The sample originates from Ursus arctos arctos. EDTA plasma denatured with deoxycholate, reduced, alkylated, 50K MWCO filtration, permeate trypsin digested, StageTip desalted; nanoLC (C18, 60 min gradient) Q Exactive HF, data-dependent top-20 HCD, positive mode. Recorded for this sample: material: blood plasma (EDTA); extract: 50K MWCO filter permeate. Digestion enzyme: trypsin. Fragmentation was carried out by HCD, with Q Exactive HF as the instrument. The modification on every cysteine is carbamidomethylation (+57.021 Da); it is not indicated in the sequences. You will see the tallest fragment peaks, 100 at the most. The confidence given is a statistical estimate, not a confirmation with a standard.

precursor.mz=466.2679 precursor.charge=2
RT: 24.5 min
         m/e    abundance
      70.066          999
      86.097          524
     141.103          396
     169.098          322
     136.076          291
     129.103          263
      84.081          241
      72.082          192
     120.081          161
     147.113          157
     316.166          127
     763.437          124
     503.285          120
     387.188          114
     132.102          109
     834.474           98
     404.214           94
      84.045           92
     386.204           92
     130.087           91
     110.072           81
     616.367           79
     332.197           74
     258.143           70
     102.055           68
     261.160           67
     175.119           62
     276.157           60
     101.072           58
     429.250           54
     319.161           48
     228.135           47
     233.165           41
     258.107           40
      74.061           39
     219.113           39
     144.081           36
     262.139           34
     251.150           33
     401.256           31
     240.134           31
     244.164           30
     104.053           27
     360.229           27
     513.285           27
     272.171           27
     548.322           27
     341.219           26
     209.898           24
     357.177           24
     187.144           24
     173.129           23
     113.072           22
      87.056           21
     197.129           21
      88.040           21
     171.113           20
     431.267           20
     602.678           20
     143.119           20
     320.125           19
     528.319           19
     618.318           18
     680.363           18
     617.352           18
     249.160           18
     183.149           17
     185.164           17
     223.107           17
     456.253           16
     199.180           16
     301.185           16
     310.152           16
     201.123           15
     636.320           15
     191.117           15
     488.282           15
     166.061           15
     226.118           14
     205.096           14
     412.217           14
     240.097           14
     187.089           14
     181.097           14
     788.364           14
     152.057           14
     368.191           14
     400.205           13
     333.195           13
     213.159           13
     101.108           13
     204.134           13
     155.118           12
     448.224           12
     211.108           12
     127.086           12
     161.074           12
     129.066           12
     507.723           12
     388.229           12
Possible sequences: {"PAFLVQEK": "99%"}
Calculated monoisotopic mass: 930.5175 Da | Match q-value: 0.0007 | Termini: one end was not made by the enzyme | Residues the ladder does not order: none
What each peak is: 70.066 = P immonium | 72.082 = V immonium | 84.045 = E-H2O immonium | 84.081 = K-NH3 immonium | 86.097 = L/I immonium | 101.072 = Q immonium | 101.108 = K immonium | 102.055 = E immonium | 120.081 = F immonium | 129.103 = y(1)-H2O | 130.087 = y(1)-NH3 | 141.103 = a(2) | 147.113 = y(1) | 169.098 = b(2) | 185.164 = LV-CO internal | 191.117 = AF-CO internal | 213.159 = LV internal | 219.113 = AF internal | 228.135 = VQ internal | 233.165 = FL-CO internal | 240.097 = QE-H2O internal | 258.107 = QE internal | 258.143 = y(2)-H2O | 261.160 = FL internal | 276.157 = y(2) | 316.166 = b(3) | 332.197 = AFL internal | 341.219 = LVQ internal | 357.177 = VQE internal | 360.229 = FLV internal | 386.204 = y(3)-H2O | 387.188 = y(3)-NH3 | 401.256 = a(4) | 404.214 = y(3) | 429.250 = b(4) | 431.267 = AFLV internal | 503.285 = y(4) | 528.319 = b(5) | 616.367 = y(5) | 763.437 = y(6) | 834.474 = y(7)